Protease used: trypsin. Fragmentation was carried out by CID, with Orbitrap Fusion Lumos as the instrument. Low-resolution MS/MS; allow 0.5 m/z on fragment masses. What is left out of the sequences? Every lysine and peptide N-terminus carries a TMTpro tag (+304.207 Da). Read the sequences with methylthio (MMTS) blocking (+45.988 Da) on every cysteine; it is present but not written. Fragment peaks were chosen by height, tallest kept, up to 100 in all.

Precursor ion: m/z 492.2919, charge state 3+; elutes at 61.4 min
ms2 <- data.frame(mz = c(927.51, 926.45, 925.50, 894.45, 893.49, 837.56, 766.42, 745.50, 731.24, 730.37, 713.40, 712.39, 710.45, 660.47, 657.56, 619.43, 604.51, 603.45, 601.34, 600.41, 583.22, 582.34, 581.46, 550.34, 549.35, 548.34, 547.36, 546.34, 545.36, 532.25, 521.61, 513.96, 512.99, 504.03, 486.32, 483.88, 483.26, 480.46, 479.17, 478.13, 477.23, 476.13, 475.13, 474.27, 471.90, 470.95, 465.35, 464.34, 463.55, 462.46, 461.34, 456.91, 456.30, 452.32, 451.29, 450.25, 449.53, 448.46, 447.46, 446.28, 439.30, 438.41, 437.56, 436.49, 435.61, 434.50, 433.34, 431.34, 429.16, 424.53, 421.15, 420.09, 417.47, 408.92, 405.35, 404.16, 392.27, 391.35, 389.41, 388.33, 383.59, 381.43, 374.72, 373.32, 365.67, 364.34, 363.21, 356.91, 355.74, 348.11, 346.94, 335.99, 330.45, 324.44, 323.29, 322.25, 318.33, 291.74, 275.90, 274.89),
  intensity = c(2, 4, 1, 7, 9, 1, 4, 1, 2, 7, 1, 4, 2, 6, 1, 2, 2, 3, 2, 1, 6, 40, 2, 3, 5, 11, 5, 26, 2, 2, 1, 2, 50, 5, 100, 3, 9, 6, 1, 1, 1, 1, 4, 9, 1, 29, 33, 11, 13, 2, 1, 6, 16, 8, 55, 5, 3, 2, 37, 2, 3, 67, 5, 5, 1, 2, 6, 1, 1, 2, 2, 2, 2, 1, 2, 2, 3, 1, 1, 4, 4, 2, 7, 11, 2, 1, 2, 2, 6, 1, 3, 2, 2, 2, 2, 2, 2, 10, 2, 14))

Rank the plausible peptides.
GAIPSYMK (strong)

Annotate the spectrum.
y1 451.29, y2 582.34, y2^2+ 291.74, y3^2+ 373.32, y5^2+ 465.35, b3 546.34, b5 730.37, b6 893.49, b6^2+ 447.46, b7^2+ 512.99, y5-H2O^2+ 456.30, y7-H2O^2+ 548.34, b5-H2O 712.39, b6-H2O^2+ 438.41, a2 405.35, p-H2O^3+ 486.32, y1 isotope 452.32, b3 isotope 547.36, y2 isotope 583.22, b5-H2O isotope 713.40, b5 isotope 731.24, b6 isotope 894.45

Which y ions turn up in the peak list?
y1, y2, y3 and y5.

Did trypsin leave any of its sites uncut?
None present.

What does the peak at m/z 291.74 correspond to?
The peak at m/z 291.74 belongs to y2^2+, i.e. the last 2 residues (MK), charge 2+.

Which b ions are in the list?
b3, b5, b6 and b7.